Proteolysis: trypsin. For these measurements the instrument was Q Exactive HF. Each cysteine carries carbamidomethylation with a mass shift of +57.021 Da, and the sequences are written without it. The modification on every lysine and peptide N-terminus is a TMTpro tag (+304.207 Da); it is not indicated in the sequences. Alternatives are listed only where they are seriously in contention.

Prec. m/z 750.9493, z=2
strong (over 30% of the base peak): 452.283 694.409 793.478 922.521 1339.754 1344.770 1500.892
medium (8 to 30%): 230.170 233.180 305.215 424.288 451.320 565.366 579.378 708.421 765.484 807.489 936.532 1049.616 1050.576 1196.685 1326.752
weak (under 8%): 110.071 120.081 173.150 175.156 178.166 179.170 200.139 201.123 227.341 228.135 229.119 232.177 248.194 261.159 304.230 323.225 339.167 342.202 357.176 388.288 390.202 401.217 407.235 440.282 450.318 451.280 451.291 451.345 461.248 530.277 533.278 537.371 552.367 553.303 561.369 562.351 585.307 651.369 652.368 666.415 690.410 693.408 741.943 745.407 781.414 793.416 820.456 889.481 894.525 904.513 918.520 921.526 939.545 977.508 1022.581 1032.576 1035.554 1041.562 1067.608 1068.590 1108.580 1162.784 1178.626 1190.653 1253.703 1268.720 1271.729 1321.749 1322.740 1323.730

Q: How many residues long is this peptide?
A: 7 residues in total.

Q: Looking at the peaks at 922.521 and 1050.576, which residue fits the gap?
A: With a residue mass of 128.059, glutamine (Q) matches the gap of 128.055.

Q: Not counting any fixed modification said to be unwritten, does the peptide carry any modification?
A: Nope.

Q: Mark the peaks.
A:
| m/z | ion |
|---|---|
| 451.320 | y1 |
| 579.378 | y2 |
| 708.421 | y3 |
| 807.489 | y4 |
| 936.532 | y5 |
| 1049.616 | y6 |
| 452.283 | b1 |
| 565.366 | b2 |
| 694.409 | b3 |
| 793.478 | b4 |
| 922.521 | b5 |
| 1050.576 | b6 |
| 561.369 | y2-H2O |
| 562.351 | y2-NH3 |
| 690.410 | y3-H2O |
| 918.520 | y5-H2O |
| 904.513 | b5-H2O |
| 1032.576 | b6-H2O |
| 424.288 | a1 |
| 537.371 | a2 |
| 666.415 | a3 |
| 765.484 | a4 |
| 894.525 | a5 |
| 1022.581 | a6 |
| 741.943 | precursor-H2O 2+ |
| 1500.892 | precursor |
| 201.123 | int. EV-CO |
| 229.119 | int. EV |
| 339.167 | int. VEQ-H2O |
| 342.202 | int. LEV |
| 357.176 | int. VEQ |
| 120.081 | imm F |
| 305.215 | cleaved tag |

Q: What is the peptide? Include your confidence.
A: FLEVEQK
P(correct): 0.99
Could also be: none close

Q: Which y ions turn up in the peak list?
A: y1, y2, y3, y4, y5 and y6.

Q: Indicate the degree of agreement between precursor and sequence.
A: Taking 750.9495 as the calculated m/z, the error equals -0.3 ppm.

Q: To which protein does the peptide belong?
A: Phosphoinositide phospholipase C (Plch2, A0A8I6GLE1), residues 409 to 415.